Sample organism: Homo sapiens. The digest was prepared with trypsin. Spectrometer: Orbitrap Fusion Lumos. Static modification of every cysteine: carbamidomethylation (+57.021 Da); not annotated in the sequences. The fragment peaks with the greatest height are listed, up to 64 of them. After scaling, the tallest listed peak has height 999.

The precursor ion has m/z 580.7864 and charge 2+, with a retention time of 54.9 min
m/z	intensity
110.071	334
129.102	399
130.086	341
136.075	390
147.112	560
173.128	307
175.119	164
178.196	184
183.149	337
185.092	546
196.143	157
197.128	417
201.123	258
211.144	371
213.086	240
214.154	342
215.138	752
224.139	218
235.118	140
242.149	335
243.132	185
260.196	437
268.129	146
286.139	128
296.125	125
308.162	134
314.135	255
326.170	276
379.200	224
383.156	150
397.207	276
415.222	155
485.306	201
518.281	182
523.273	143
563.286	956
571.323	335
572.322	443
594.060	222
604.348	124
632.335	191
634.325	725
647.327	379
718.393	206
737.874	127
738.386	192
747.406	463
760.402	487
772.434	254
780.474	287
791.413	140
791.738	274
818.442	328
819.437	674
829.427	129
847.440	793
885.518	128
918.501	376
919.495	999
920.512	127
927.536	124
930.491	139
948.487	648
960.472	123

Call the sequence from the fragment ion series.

From precursor m/z 580.7864 and charge 2+, the neutral mass comes to 1159.558 Da.

y-ion ladder, read starting at the C-terminus, from H2O plus a proton (19.018):
y1 147.112: +128.094 = K
y2 260.196: +113.084 = L/I
y4 518.281: +258.085 = a gap consistent with E + E
y5 647.327: +129.046 = E
y6 760.402: +113.075 = L/I
y7 847.440: +87.038 = S
y8 948.487: +101.047 = T
Beyond the last y ion, up to the whole peptide (MH+): 212.08 = a gap that could be D + P

b ladder (N-terminus first), start = proton (1.007):
b2 213.086: +212.079 = a gap that could be D + P
b3 314.135: +101.049 = T

Putting the steps together: [212.079]TSLE[258.085]LK. This is not a full sequence. I and L are not distinguished.

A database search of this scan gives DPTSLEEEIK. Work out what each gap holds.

Gap 212.079 -> DP (212.080)
Gap 258.085 -> EE (258.085)
Its calculated mass is 1159.561 Da, and the precursor gives 1159.558.

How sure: very strong, 99%
Fragment matches:
y1	147.112
y2	260.196
y4	518.281
y5	647.327
y6	760.402
y7	847.440
y8	948.487
y9^2	523.273
b2	213.086
b3	314.135
y1-H2O	129.102
y1-NH3	130.086
y7-H2O	829.427
y7-H2O^2	415.222
b3-H2O	296.125
b4-H2O	383.156
a2	185.092
a3	286.139
Likely also present: EITALAPSTMK (2+, m/z 581.31): b2 243.132, y3 379.200, y5 563.286, y6 634.325, y7 747.406, y8 818.442, y9 919.495